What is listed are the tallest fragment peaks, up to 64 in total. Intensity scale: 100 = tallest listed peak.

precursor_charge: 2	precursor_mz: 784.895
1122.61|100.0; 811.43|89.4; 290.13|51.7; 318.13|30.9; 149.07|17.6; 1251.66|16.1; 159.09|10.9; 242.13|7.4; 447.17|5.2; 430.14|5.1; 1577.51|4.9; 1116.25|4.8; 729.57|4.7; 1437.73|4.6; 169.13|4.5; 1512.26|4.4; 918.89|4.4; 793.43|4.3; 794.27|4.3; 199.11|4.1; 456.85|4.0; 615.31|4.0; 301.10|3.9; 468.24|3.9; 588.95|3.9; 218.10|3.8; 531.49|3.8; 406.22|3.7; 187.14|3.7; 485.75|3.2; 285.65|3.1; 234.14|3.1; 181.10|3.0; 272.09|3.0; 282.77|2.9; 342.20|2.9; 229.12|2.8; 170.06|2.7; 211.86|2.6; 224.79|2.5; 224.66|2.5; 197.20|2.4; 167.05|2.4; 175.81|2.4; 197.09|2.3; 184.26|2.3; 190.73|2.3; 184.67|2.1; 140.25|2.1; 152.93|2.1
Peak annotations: 234.14 [y2 +SK], 468.24 [y4 +SF], 615.31 [y5 +F], 811.43 [y7 +PV], 406.22 [y7++], 1122.61 [y10 +PTI], 1251.66 [y11 +E], 318.13 [b2 +WM], 447.17 [b3 +E], 793.43 [y7-H2O], 290.13 [a2], 181.10 [int. PT-H2O], 199.11 [int. PT], 159.09 [imm W]
Proposed peptide: WMEPTIPVFSFSK (very strong)
Mods: none
Molecular formula: C76H109N15O19S
Cleavages seen: 6 of 12
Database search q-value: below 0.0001
Protein's organism: Mus musculus
Measured neutral mass: 1567.775 Da

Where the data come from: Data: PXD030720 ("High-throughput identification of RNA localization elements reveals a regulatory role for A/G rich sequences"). Derived from Mus musculus. Recorded for this sample: material: RNA pull-down eluate from differentiated neuronal cell lysate; extract: desthiobiotinylated RNA affinity purification. Proteolytic enzyme: trypsin. Spectrometer: Q Exactive HF. The software merged each recognised isotope cluster into one peak at charge 1.